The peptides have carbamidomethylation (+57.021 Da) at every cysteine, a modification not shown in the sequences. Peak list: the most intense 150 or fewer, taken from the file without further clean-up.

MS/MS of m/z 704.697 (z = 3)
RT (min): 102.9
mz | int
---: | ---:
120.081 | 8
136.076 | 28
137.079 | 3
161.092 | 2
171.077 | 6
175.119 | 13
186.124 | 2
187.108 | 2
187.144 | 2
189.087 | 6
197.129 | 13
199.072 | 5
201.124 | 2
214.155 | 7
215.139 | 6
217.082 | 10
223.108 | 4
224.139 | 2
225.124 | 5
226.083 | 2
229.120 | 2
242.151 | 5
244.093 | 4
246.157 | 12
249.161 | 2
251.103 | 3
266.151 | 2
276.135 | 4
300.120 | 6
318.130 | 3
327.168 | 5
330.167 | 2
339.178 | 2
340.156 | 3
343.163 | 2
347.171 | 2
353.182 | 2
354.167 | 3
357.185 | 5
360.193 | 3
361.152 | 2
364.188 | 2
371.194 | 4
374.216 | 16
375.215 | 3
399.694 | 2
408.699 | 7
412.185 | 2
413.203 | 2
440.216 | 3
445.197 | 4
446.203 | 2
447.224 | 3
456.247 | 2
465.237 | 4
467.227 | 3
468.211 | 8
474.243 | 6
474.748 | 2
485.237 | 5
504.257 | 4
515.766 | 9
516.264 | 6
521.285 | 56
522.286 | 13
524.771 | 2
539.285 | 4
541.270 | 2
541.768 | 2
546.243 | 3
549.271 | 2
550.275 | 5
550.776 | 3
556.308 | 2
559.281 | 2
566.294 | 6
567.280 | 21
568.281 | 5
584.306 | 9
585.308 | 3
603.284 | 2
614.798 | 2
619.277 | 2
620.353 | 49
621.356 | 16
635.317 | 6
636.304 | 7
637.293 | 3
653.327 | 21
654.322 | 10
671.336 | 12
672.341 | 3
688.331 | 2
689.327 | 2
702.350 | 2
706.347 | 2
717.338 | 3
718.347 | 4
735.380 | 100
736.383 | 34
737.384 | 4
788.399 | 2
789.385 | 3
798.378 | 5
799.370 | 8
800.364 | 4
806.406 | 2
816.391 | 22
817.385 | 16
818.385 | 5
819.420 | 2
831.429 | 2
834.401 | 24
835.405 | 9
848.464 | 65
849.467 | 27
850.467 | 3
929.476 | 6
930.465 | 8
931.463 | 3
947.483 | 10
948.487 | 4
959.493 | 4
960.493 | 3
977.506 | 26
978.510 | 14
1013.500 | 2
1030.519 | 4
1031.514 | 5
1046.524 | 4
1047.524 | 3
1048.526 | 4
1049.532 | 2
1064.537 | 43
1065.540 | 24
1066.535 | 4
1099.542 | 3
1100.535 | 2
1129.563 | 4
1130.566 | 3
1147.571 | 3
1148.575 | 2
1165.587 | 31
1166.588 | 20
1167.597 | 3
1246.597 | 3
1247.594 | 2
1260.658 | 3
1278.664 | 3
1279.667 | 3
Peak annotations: 175.119 is y_1, 246.157 is y_2, 374.216 is y_3, 521.285 is y_4, 620.353 is y_5, 735.380 is y_6, 848.464 is y_7, 977.506 is y_8, 1064.537 is y_9, 1165.587 is y_10, 1278.664 is y_11, 242.151 is b_2, 371.194 is b_3, 485.237 is b_4, 584.306 is b_5, 671.336 is b_6, 834.401 is b_7, 947.483 is b_8, 1048.526 is b_9, 357.185 is y_3-NH3, 504.257 is y_4-NH3, 718.347 is y_6-NH3, 959.493 is y_8-H2O, 1046.524 is y_9-H2O, 1147.571 is y_10-H2O, 1260.658 is y_11-H2O, 224.139 is b_2-H2O, 225.124 is b_2-NH3, 353.182 is b_3-H2O, 354.167 is b_3-NH3, 467.227 is b_4-H2O, 468.211 is b_4-NH3, 566.294 is b_5-H2O, 567.280 is b_5-NH3, 653.327 is b_6-H2O, 816.391 is b_7-H2O, 929.476 is b_8-H2O, 930.465 is b_8-NH3, 1030.519 is b_9-H2O, 1031.514 is b_9-NH3, 1246.597 is b_11-H2O, 214.155 is a_2, 556.308 is a_5, 806.406 is a_7, 161.092 is int(TS-CO), 171.077 is int(TS-H2O), 187.108 is int(VS), 187.144 is int(LT-CO), 189.087 is int(TS), 197.129 is int(LT-H2O), 199.072 is int(SE-H2O), 201.124 is int(LD-CO), 215.139 is int(LT), 217.082 is int(SE), 223.108 is int(SY-CO), 226.083 is int(EN-H2O), 229.120 is int(LD), 244.093 is int(EN), 251.103 is int(SY), 276.135 is int(FQ), 300.120 is int(TSE-H2O), 318.130 is int(TSE), 330.167 is int(SEL), 343.163 is int(ENV), 347.171 is int(FQA), 364.188 is int(SYL), 445.197 is int(SELD), 456.247 is int(LENV), 465.237 is int(SYLT), 120.081 is F immonium, 136.076 is Y immonium, 137.079 is Y immonium iso1, 375.215 is y_3 iso1, 446.203 is int(SELD) iso1, 522.286 is y_4 iso1, 568.281 is b_5-NH3 iso1, 585.308 is b_5 iso1, 621.356 is y_5 iso1, 672.341 is b_6 iso1, 736.383 is y_6 iso1, 737.384 is y_6 iso2, 835.405 is b_7 iso1, 849.467 is y_7 iso1, 850.467 is y_7 iso2, 931.463 is b_8-NH3 iso1, 948.487 is b_8 iso1, 960.493 is y_8-H2O iso1, 978.510 is y_8 iso1, 1047.524 is y_9-H2O iso1, 1049.532 is b_9 iso1, 1065.540 is y_9 iso1, 1066.535 is y_9 iso2, 1148.575 is y_10-H2O iso1, 1166.588 is y_10 iso1, 1167.597 is y_10 iso2, 1247.594 is b_11-H2O iso1, 1279.667 is y_11 iso1
Shortlist:
1. QLENVSYLTSELDVFQAR: 90%
Molecular formula: C93H146N24O32; Theoretical neutral mass: 2111.0535 Da; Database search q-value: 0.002; Order not shown by the fragments: Q1-L2

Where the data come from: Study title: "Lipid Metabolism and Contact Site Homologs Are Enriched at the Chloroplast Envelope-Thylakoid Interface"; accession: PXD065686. Sampled organism(s): Lathyrus oleraceus. Recorded for this sample: material: chloroplast membrane fraction; extract: sucrose gradient membrane fraction, in-gel tryptic digest. Proteins were digested with trypsin. Source instrument: Orbitrap Eclipse.